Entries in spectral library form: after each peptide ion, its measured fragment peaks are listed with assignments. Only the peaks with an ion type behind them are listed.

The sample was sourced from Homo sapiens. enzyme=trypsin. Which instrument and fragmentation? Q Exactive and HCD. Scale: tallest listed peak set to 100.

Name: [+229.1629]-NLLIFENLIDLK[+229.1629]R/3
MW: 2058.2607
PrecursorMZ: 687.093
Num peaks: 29
120.081 43 imm F
175.119 44 y1
230.170 91 cleaved tag
277.118 13 internal FE
316.218 13 a1
323.234 70 y3^2
344.213 59 b1
429.303 23 a2
457.297 58 b2
550.854 15 y7^2
570.382 100 b3
628.435 14 y3-NH3
645.461 29 y3
681.422 11 precursor-NH3^3
683.466 77 b4
688.908 14 y9^2
743.462 16 y4-NH3
745.450 13 y10^2
760.486 12 y4
801.993 12 y11^2
830.535 26 b5
858.534 12 y12^2
873.572 21 y5
959.579 29 b6
1073.621 22 b7
1100.704 14 y7
1229.743 12 y8
1376.810 36 y9
1489.897 13 y10
Reliability: 99%

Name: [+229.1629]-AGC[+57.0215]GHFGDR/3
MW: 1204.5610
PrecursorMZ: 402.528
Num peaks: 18
120.081 22 imm F
158.092 28 y1-NH3
175.119 100 y1
230.170 73 cleaved tag
273.119 10 y2-NH3
273.212 14 a1
301.207 28 b1
330.141 13 y3-NH3
347.167 41 y3
358.228 22 b2
477.209 15 y4-NH3
490.265 32 a3
494.235 70 y4
518.260 36 b3
547.286 31 a4
575.281 72 b4
631.293 6 y5
688.314 11 y6
Reliability: 99%

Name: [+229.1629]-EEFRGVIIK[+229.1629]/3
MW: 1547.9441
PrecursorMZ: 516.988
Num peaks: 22
120.081 19 imm F
230.170 93 cleaved tag
331.218 18 a1
359.212 31 b1
376.276 100 y1
396.217 16 b4^2
416.214 18 b5-NH3^2
424.726 14 b5^2
460.260 30 a2
488.255 66 b2
489.360 93 y2
530.803 17 b7^2
531.354 50 y7^2
602.445 51 y3
607.328 11 a3
635.324 14 b3
701.510 15 y4
758.533 28 y5
774.398 19 b4-NH3
831.419 51 b5-NH3
930.487 24 b6-NH3
1043.572 11 b7-NH3
Reliability: 99%

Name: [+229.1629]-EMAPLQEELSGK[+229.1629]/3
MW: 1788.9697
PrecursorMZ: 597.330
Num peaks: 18
230.170 71 cleaved tag
241.082 14 internal EE-H2O
258.109 10 internal QE
259.092 9 internal EE
339.203 8 internal PLQ
359.213 14 b1
376.276 46 y1
433.297 42 y2
490.253 24 b2
520.329 57 y3
533.296 6 a3
561.291 100 b3
633.413 15 y4
658.344 11 b4
743.435 11 a5
762.459 10 y5
771.427 32 b5
899.485 9 b6
Reliability: 99%

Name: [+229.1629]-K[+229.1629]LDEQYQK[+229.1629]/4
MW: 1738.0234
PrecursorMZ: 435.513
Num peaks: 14
136.076 54 imm Y
230.170 29 cleaved tag
244.157 4 y2-NH3^2
294.218 12 b1^2
350.760 7 b2^2
376.276 59 y1
408.273 100 b3^2
463.791 3 b4-H2O^2
472.795 38 b4^2
487.307 33 y2-NH3
504.335 30 y2
536.824 33 b5^2
667.398 6 y3
815.542 4 b3
Reliability: 99%

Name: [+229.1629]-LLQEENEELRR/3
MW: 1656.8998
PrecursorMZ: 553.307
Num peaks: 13
175.119 34 y1
222.655 7 y3^2
230.170 100 cleaved tag
315.259 8 a1
331.218 10 y2
343.254 25 b1
408.719 8 y6^2
427.277 9 y3-NH3
456.338 30 b2
584.396 21 b3
685.441 6 a4
713.438 17 b4
799.406 7 y6-NH3
Reliability: 99%